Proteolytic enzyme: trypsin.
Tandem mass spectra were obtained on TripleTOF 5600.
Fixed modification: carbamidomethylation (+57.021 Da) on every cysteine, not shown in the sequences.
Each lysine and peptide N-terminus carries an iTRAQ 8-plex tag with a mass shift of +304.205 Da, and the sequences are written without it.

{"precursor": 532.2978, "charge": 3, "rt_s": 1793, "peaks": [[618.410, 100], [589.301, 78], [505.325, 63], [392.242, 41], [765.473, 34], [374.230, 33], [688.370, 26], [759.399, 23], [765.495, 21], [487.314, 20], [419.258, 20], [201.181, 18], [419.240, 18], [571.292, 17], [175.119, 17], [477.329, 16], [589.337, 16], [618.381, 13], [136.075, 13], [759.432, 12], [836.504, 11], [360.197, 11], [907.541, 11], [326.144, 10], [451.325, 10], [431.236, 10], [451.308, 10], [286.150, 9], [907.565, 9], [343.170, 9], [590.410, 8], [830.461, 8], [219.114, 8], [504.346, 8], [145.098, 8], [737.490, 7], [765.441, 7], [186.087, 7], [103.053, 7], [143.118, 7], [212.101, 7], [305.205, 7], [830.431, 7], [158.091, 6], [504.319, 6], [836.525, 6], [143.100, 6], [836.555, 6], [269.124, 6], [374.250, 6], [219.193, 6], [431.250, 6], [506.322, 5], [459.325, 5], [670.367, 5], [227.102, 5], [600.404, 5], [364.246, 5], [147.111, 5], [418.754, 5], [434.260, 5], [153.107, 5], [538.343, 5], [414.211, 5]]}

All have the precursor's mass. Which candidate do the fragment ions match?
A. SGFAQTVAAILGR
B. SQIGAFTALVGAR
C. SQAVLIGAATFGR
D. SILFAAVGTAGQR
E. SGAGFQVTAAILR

Result: D, SILFAAVGTAGQR. Matched fragment ions of the b and y series: 2 for A, 2 for B, 2 for C, 13 for D and 2 for E.

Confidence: secure
Interpreted peaks:
  158.091 y1-NH3
  175.119 y1
  186.087 internal-GQ
  219.114 internal-FA
  286.150 y2-NH3
  343.170 y3-NH3
  360.197 y3
  364.246 a1
  392.242 b1
  414.211 y4-NH3
  431.236 y4
  477.329 a2
  487.314 b2-H2O
  505.325 b2
  571.292 y6-H2O
  589.301 y6
  590.410 a3
  600.404 b3-H2O
  618.410 b3
  670.367 y7-H2O
  688.370 y7
  759.399 y8
  765.473 b4
  830.461 y9
  836.525 b5
  907.565 b6